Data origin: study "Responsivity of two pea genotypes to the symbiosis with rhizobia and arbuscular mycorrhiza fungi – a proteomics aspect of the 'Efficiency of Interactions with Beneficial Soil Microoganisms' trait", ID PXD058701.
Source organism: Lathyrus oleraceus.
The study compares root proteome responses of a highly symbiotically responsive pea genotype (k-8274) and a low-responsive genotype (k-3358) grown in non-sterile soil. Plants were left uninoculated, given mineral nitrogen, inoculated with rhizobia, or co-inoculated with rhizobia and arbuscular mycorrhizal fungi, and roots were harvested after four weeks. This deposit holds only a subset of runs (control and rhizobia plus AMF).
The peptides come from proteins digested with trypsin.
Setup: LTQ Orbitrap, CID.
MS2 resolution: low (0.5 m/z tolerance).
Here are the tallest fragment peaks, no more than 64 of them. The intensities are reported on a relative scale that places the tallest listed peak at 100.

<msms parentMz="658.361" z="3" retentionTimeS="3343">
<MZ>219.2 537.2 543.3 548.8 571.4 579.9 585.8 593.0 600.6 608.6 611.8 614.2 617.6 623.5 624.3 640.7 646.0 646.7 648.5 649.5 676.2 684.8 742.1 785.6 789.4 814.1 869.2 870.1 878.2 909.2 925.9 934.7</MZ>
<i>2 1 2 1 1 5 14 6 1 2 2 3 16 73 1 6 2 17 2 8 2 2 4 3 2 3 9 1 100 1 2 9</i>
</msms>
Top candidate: VGSGSGKTSKPVVIANSGQLS
Confidence: 0.99
Modified residues: none | Formula: C83H145N25O30 | Calculated monoisotopic mass: 1972.0589 Da | Backbone bonds with an ion: 8 of 20 | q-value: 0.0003 | From protein: Peptidyl-prolyl cis-trans isomerase (KIW84_074055, A0A9D4VQB0) | Protein positions: 152-172 | Order not shown by the fragments: V1-V13
Explained peaks: 878.2: b(19)^2+, 623.5: b(20)^3+, 585.8: b(19)^3+, 934.7: b(20)^2+, 869.2: b(19)-H2O^2+, 649.5: b(14)^2+, 593.0: b(13)^2+, 742.1: b(16)^2+, 814.1: b(18)^2+, 785.6: b(17)^2+, 684.8: b(15)^2+